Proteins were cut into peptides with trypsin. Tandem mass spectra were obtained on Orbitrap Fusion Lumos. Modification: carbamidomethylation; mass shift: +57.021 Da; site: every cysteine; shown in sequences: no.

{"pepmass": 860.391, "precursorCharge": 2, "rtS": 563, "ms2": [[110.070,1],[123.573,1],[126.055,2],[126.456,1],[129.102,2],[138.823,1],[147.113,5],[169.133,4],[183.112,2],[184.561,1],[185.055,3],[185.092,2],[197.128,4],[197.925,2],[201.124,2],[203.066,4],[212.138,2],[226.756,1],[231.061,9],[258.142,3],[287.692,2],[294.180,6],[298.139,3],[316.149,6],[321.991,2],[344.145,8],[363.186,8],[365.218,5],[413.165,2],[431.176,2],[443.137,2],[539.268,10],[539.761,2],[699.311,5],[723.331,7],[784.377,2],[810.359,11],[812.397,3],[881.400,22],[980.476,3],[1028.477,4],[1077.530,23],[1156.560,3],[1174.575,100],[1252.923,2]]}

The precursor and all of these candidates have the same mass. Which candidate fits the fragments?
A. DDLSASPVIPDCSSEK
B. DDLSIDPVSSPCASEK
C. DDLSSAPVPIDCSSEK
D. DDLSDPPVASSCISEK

Option D.

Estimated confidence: 0.99
Identified fragments: 147.113 -> y1, 363.186 -> y3, 723.331 -> y6, 810.359 -> y7, 881.400 -> y8, 980.476 -> y9, 1077.530 -> y10, 539.268 -> y10 2+, 1174.575 -> y11, 231.061 -> b2, 344.145 -> b3, 431.176 -> b4, 129.102 -> y1-H2O, 258.142 -> y2-H2O, 1156.560 -> y11-H2O, 413.165 -> b4-H2O, 203.066 -> a2, 316.149 -> a3, 169.133 -> int. PV-CO, 183.112 -> int. LS-H2O, 197.128 -> int. PV, 201.124 -> int. LS, 294.180 -> int. PPV, 365.218 -> int. PPVA